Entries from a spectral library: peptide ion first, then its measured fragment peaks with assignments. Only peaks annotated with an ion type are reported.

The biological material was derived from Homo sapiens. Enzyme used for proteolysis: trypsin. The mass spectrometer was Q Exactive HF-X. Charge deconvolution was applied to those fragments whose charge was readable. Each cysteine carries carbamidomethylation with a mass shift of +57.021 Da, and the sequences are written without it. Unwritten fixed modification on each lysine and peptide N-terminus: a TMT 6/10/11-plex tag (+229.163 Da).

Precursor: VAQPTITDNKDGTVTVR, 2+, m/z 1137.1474
175.1194=19 y1
230.1709=59 tag ion
274.1881=3 y2
301.2444=34 a1
329.2394=51 b1
358.2093=2 y3-17
372.2817=8 a2
375.2357=3 y3
400.2766=55 b2
474.3045=2 y4
500.3404=23 a3
528.3356=71 b3
614.3632=2 y6-18
632.3744=75 y6
698.4415=2 a5
726.4367=7 b5
747.4014=3 y7
811.5270=3 a6
839.5211=4 b6
1055.5964=11 b8
1104.6591=2 y8
1201.6772=5 y9-17
1218.7030=41 y9
1333.7300=3 y10
1434.7780=10 y11
1547.8649=4 y12
1641.9246=15 b11
1648.9135=3 y13
1727.9435=8 y14-18
1745.9640=47 y14
1799.9930=3 b13
1856.9991=7 y15-17
1874.0220=4 y15
1899.0656=3 b14
1945.0599=16 y16
1982.1000=2 b15-18
2000.1108=3 b15
2099.1714=2 b16
2273.2932=100 precursor
Assignment confidence: confident, 99%